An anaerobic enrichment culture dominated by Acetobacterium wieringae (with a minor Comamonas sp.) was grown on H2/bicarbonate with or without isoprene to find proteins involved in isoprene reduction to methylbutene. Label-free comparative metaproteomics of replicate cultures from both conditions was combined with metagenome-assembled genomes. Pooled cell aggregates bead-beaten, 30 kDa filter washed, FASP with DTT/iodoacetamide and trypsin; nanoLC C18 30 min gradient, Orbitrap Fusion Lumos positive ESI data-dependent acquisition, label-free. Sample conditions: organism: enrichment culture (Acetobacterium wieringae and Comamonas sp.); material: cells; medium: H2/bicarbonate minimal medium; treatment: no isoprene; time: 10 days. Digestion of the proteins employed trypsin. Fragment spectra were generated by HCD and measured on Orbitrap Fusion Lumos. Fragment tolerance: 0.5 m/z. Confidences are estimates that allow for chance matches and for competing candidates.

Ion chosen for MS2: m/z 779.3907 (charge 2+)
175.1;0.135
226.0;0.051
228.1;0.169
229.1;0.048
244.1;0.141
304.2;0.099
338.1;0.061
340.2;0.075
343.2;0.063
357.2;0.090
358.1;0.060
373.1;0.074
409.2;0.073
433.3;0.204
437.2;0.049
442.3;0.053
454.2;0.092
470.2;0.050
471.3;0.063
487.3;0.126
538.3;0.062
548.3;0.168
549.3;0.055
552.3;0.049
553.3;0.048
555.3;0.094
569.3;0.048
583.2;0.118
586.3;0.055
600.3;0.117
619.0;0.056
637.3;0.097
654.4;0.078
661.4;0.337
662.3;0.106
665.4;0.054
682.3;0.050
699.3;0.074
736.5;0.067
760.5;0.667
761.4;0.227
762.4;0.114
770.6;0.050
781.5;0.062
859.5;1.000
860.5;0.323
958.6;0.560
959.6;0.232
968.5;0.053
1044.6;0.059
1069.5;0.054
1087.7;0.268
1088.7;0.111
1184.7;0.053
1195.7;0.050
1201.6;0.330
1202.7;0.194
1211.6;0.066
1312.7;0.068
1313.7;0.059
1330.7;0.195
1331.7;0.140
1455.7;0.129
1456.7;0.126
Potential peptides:
  LNENEVVVLDEER 99%
Calculated monoisotopic mass: 1556.7682 Da
Precursor error: -0.9 ppm
Backbone bonds with an ion: 11 of 12
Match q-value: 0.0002
Observed mass: 1556.767 Da
Stretches of unproven order: L1-N2
Fragment annotation:
175.1,y1
304.2,y2
433.3,y3
548.3,y4
661.4,y5
760.5,y6
859.5,y7
958.6,y8
1087.7,y9
1201.6,y10
1330.7,y11
228.1,b2
357.2,b3
471.3,b4
600.3,b5
699.3,b6
1069.5,y9-H2O
1184.7,y10-NH3
1312.7,y11-H2O
340.2,b3-NH3
454.2,b4-NH3
583.2,b5-NH3
682.3,b6-NH3
781.5,b7-NH3
549.3,y4 isotope
662.3,y5 isotope
761.4,y6 isotope
860.5,y7 isotope
959.6,y8 isotope
1088.7,y9 isotope
1202.7,y10 isotope
1331.7,y11 isotope